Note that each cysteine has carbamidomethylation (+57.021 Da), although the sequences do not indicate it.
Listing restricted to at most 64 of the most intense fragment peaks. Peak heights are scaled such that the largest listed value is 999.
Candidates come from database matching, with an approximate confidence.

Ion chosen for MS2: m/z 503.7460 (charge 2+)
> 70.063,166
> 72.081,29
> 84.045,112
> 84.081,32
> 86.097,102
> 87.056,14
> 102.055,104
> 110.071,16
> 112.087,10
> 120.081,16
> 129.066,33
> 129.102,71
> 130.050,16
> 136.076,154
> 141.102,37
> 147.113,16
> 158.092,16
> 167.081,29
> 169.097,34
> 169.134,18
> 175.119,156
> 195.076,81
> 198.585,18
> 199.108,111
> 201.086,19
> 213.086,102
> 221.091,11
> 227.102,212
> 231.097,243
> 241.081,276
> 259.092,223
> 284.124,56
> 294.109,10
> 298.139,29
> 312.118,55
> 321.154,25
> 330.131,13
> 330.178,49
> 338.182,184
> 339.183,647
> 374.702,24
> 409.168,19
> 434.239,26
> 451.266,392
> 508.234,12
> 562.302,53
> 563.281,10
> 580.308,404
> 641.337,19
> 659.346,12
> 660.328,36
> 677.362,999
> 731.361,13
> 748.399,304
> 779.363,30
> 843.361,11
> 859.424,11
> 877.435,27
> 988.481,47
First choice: EEAPELYR
Estimated confidence: 99%
Mods: none
Calculated monoisotopic mass: 1005.4767 Da
Precursor mass error: +0.7 ppm
Cleavages seen: 7 of 7
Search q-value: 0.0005
Protein match: DUF7907 domain-containing protein (SMACR_09233, A0A8S8ZDT7)
Residues: 177-184
Species: Sordaria macrospora
Observed mass: 1005.477 Da
Peptide ends: one end was not made by the enzyme
Residues whose order the peaks leave open: none
Marked peaks: 677.36 -> y5, 339.18 -> y5 2+, 580.31 -> y4, 451.27 -> y3, 748.40 -> y6, 241.08 -> b2-H2O, 231.10 -> a2, 259.09 -> b2, 227.10 -> PE internal, 338.18 -> y2, 175.12 -> y1, 136.08 -> imm. Y, 84.05 -> imm. E-H2O, 199.11 -> PE-CO internal, 102.06 -> a1, 86.10 -> imm. L/I, 312.12 -> b3-H2O, 562.30 -> y4-H2O, 330.18 -> y5-H2O 2+, 141.10 -> AP-CO internal, 660.33 -> y5-NH3, 169.10 -> AP internal, 298.14 -> EAP internal, 877.44 -> y7, 434.24 -> y3-NH3, 321.15 -> y2-NH3, 374.70 -> y6 2+, 201.09 -> EA internal, 409.17 -> b4-H2O, 158.09 -> y1-NH3, 330.13 -> b3, 659.35 -> y5-H2O, 859.42 -> y7-H2O, 563.28 -> y4-NH3, 112.09 -> imm. R-NH3

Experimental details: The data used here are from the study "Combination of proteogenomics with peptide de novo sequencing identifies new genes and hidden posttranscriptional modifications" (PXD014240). Source organism: Sordaria macrospora. The sample: strain: R19027 (wild type); genotype: wild type; genome: PRJNA391581; material: mycelium; time: 7 days; medium: BMM liquid medium; method: trypsin digestion, pH 8. Peptides were produced with trypsin as the protease.